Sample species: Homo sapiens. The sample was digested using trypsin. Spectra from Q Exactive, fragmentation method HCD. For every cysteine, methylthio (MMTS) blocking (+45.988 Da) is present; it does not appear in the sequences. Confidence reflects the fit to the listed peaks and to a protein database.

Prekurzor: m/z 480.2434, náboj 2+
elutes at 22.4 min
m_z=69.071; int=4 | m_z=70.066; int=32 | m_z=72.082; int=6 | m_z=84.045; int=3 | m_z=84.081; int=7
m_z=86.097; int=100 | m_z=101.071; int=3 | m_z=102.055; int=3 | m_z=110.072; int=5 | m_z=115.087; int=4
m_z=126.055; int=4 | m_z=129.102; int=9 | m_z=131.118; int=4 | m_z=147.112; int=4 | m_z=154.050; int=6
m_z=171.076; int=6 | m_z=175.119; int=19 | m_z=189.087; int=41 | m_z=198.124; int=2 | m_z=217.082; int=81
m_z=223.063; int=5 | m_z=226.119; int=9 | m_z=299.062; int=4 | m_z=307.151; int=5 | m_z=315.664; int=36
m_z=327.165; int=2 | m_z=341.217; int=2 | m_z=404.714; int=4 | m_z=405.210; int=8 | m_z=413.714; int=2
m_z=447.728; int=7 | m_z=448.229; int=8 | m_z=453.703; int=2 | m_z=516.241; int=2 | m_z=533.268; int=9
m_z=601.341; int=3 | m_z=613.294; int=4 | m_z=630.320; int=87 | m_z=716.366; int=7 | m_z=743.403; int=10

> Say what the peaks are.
[(175.119, "y1+"), (405.210, "y3+"), (533.268, "y4+"), (630.320, "y5+"), (315.664, "y5++"), (743.403, "y6+"), (217.082, "b2+"), (516.241, "y4-NH3+"), (613.294, "y5-NH3+"), (307.151, "y5-NH3++"), (189.087, "a2+"), (198.124, "int(PQ-CO)"), (226.119, "int(PQ)"), (327.165, "int(PQT)"), (70.066, "immonium P"), (84.045, "immonium E-H2O"), (86.097, "immonium L/I"), (101.071, "immonium Q"), (102.055, "immonium E")]

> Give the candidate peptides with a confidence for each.
SEIPQTER, confident

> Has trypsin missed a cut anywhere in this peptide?
There are none.

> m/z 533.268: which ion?
What appears at m/z 533.268 is y4+, namely the last 4 residues (QTER), charge 1+.

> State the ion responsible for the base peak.
Ion: immonium L/I. m/z: 86.097. Corresponds to the immonium ion of leucine or isoleucine.

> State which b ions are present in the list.
b2.